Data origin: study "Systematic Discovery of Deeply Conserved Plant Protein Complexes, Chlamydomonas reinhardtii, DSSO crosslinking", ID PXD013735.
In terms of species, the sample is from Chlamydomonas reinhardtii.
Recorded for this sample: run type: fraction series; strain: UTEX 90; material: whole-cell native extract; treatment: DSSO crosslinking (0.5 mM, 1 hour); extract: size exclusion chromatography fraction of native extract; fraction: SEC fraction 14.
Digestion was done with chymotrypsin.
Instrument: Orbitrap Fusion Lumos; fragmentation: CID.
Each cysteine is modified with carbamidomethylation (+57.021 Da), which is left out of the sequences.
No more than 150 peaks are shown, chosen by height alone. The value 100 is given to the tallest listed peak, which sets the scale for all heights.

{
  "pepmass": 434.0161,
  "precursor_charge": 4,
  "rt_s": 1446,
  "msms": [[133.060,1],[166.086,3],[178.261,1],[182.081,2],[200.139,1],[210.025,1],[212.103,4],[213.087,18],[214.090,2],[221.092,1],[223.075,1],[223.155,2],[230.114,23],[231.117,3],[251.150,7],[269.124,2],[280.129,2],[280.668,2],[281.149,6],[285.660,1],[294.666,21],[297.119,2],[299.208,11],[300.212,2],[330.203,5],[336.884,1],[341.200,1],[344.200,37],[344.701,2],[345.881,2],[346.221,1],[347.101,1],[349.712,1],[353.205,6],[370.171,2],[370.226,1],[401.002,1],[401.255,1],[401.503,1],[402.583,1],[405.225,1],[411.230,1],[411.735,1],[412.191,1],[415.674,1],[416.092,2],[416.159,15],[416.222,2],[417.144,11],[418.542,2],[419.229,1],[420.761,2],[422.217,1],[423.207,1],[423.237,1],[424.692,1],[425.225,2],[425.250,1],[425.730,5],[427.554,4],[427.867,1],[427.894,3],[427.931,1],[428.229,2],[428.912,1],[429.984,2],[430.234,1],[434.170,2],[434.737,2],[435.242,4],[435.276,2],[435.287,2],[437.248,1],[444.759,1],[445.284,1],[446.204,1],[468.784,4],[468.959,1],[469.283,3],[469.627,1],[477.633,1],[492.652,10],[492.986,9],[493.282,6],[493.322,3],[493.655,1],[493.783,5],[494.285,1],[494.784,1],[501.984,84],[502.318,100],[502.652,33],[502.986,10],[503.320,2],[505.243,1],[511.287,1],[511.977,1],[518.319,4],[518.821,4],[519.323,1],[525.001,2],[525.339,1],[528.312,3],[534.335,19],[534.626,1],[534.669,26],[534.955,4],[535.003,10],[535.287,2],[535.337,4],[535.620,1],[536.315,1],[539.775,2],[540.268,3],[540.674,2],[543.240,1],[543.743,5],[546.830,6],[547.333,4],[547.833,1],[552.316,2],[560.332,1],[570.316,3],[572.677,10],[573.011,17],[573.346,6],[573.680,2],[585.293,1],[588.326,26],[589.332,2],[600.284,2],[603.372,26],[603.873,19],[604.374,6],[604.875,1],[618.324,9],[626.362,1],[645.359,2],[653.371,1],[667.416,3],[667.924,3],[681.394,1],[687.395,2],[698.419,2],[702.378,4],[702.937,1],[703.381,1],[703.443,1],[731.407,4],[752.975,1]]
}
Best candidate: AKQPAQKLAVGIKAVPN, probability 99%
Chemical formula: C78H137N23O21 | Calculated monoisotopic mass: 1732.0359 Da | Precursor error: -0.4 ppm | Intensity explained: 56% | Cleavages seen: 10 of 16 | From protein: Uncharacterized protein (CHLRE_06g272850v5, A8HVP7) | Species: Chlamydomonas reinhardtii | Specificity: one end was not made by the enzyme
Annotated peaks: b15+++ M+1 = 502.318 | b15+++ = 501.984 | b15+++ M+2 = 502.652 | b16+++ M+1 = 534.669 | b12++ = 603.372 | y2 = 230.114 | b16+++ = 534.335 | b12++ M+1 = 603.873 | y2-NH3 = 213.087 | int. GIK = 299.208 | b16+++ M+2 = 535.003 | b15+++ M+3 = 502.986 | b11++ = 546.830 | b12++ M+2 = 604.374 | b9++ = 468.784 | b10++ = 518.319 | b10++ M+1 = 518.821 | y2-H2O = 212.103 | b16+++ M+3 = 535.337 | b11++ M+1 = 547.333 | b13++ = 667.416 | b9++ M+1 = 469.283 | y5 = 528.312 | b13++ M+1 = 667.924 | y2 M+1 = 231.117 | int. GIK M+1 = 300.212 | b10+++ = 345.881 | y7 = 698.419 | y2-NH3 M+1 = 214.090 | y1 = 133.060 | y5-NH3 = 511.287 | y7-NH3 = 681.394 | b10++ M+2 = 519.323 | y7-NH3++ = 341.200 | b14++ M+1 = 703.443 | b4 = 425.250 | y7++ = 349.712 | b12+++ = 402.583 | b14++ = 702.937 | b12++ M+3 = 604.875 | b14+++ = 468.959 | b2 = 200.139 | y15+++ = 511.977 | b13+++ = 445.284 | b11++ M+2 = 547.833